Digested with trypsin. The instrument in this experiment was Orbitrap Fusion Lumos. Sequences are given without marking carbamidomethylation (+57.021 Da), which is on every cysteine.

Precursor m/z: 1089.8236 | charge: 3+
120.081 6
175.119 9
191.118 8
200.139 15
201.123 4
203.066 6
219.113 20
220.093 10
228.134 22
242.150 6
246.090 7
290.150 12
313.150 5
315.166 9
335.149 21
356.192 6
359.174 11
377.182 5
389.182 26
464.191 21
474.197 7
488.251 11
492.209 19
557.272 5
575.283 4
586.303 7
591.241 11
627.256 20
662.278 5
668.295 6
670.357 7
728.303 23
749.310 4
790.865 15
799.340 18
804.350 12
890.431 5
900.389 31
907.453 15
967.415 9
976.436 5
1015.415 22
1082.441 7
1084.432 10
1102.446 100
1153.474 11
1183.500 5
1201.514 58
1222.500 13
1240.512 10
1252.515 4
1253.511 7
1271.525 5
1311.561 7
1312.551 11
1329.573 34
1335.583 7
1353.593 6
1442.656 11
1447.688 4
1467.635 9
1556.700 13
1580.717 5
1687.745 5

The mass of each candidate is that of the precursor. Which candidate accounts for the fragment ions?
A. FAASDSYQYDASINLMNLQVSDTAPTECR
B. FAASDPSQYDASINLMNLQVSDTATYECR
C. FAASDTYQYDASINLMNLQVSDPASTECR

Select B (FAASDPSQYDASINLMNLQVSDTATYECR).

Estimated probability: 99%
Interpreted peaks: 120.081 [F immonium], 175.119 [y1], 191.118 [a2], 200.139 [internal IN-CO], 201.123 [internal SI], 203.066 [internal SD], 219.113 [b2], 228.134 [internal IN], 242.150 [internal LQ], 246.090 [internal MN], 290.150 [b3], 313.150 [internal PSQ], 315.166 [internal SIN], 335.149 [y2], 356.192 [internal NLQ], 359.174 [b4-H2O], 377.182 [b4], 464.191 [y3], 474.197 [b5-H2O], 492.209 [b5], 591.241 [internal PSQYD], 627.256 [y4], 662.278 [internal PSQYDA], 728.303 [y5], 799.340 [y6], 804.350 [b8], 900.389 [y7], 967.415 [b9], 1015.415 [y8], 1082.441 [b10], 1084.432 [y9-H2O], 1102.446 [y9], 1153.474 [b11], 1183.500 [y10-H2O], 1201.514 [y10], 1222.500 [b12-H2O], 1240.512 [b12], 1311.561 [y11-H2O], 1312.551 [y11-NH3], 1329.573 [y11], 1335.583 [b13-H2O], 1353.593 [b13], 1442.656 [y12], 1467.635 [b14], 1556.700 [y13], 1580.717 [b15], 1687.745 [y14]